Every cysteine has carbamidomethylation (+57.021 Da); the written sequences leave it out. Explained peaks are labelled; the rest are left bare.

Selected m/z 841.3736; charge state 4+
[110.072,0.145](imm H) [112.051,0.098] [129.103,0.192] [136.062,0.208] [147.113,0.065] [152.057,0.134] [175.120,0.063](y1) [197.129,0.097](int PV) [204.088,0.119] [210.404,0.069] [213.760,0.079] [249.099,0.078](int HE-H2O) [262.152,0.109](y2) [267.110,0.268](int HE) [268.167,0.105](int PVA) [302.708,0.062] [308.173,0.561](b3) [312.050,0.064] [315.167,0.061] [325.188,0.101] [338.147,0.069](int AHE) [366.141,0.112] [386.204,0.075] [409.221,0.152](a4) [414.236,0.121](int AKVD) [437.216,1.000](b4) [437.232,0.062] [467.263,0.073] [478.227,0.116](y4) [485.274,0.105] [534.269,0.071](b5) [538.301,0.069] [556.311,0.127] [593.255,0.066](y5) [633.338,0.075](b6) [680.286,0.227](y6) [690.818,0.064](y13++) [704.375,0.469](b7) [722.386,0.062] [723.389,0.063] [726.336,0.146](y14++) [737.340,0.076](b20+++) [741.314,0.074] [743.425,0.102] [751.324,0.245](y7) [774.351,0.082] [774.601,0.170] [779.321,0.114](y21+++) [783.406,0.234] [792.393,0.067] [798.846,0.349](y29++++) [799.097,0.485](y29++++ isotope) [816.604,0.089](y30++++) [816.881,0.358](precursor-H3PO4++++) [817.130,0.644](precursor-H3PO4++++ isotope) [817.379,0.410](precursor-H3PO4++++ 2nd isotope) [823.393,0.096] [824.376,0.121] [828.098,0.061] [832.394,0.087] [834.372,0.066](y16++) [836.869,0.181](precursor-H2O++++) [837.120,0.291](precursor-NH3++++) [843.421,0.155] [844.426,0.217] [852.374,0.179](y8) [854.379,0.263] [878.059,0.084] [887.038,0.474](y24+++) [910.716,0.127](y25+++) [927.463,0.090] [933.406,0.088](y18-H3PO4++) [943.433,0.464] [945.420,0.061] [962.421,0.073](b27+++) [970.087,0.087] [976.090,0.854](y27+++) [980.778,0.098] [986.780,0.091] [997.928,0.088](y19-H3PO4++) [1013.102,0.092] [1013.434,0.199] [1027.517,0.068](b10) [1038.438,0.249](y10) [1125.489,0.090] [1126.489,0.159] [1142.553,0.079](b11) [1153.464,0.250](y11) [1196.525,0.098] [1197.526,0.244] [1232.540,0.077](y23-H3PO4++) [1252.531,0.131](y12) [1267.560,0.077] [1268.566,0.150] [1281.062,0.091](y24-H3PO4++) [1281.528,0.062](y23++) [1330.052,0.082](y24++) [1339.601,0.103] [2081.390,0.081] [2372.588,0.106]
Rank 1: VAHEPVAPPEDKES[Phospho]ESEAKVDGETASDSESR
Conf.: fairly confident
Alternative assignments: VAHEPVAPPEDKESES[Phospho]EAKVDGETASDSESR (doubtful)
PTMs: phosphorylation on S14 | Elemental formula: C134H213N38O61P | Theoretical neutral mass: 3361.4471 Da | Share of listed intensity explained: 63% | Source protein: Phosphatidate cytidylyltransferase 2 (CDS2, O95674) | Protein positions: 8-38 | Precursor neutral mass: 3361.465 Da | Residues the ladder does not order: P9-E10, K12-E15, S16-E17, G22-E23, S28-E29

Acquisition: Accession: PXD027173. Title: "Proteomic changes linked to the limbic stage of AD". Derived from Homo sapiens. Sample conditions: material: brain tissue, perirhinal cortex; clinical group: Alzheimer's disease (Braak stage III-IV); extract: Fe(III)-IMAC phosphopeptide enrichment. The protein sample was treated with trypsin for digestion. The spectra come from Q Exactive HF, and fragmentation was by HCD.